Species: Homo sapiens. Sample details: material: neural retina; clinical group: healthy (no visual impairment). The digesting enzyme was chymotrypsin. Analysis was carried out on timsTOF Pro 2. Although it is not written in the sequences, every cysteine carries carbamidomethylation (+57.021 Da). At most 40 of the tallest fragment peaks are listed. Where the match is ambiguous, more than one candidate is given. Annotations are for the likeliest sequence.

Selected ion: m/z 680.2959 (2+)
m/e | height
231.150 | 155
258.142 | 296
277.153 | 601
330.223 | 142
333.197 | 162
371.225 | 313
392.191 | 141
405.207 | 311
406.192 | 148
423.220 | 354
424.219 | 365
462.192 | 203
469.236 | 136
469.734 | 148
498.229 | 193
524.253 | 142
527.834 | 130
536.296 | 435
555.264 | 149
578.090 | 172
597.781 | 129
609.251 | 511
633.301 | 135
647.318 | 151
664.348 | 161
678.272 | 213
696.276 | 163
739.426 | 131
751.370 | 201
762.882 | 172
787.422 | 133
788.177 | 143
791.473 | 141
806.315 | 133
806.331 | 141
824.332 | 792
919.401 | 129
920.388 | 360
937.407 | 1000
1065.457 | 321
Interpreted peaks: y4 536.30, b5 609.25, y5-NH3 647.32, y5 664.35, b6-H2O 678.27, b6 696.28, y6 751.37, b7-H2O 806.32, b7 824.33, b8-H2O 919.40, b8-NH3 920.39, b8 937.41, b9 1065.46
Top candidate: AM(ox)FDQSQIQEF (prob. 80%); SMFDQSQIQEF (prob. 20%)
The evidence is split between these peptides.
Neutral mass: 1358.577 Da